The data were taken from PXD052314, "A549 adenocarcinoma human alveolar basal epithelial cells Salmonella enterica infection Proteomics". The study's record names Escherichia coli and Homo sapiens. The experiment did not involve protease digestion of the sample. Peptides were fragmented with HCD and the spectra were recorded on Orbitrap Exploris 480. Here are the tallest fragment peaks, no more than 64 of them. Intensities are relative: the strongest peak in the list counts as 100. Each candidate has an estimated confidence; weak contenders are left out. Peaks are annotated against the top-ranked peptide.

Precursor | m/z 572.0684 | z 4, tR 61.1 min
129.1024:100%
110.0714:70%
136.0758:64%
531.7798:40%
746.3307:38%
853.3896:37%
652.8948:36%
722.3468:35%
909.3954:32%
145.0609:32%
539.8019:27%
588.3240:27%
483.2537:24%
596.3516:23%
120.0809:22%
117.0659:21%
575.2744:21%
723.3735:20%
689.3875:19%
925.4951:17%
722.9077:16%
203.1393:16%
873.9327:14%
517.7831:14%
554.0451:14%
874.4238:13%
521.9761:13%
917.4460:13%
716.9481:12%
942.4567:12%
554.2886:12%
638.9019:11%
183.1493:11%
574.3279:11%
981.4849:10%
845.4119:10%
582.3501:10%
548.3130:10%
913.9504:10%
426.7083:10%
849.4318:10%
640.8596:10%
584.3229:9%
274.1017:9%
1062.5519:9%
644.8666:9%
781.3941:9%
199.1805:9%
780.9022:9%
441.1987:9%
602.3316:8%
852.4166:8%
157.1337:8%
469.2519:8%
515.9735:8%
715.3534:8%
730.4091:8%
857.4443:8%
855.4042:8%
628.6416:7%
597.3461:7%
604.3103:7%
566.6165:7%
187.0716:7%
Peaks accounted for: 575.2744 y_5, 722.3468 y_6 +F, 853.3896 y_7 +M, 981.4849 y_8 +K, 596.3516 b_5, 539.8019 b_10 2+, 652.8948 b_12 2+ +LL, 716.9481 b_13 2+ +K, 521.9761 b_14 3+ +M, 120.0809 b_2-NH3 2+
Peptide call: RVPRSGKPAELLKMFGIDRD [high, 90%]
Precursor error: -1.3 ppm
Explained intensity: 21%
Bond coverage: 6 of 19
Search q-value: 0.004
Protein match: Transketolase (TKT, P29401)
Residues: 591-610
Species: Homo sapiens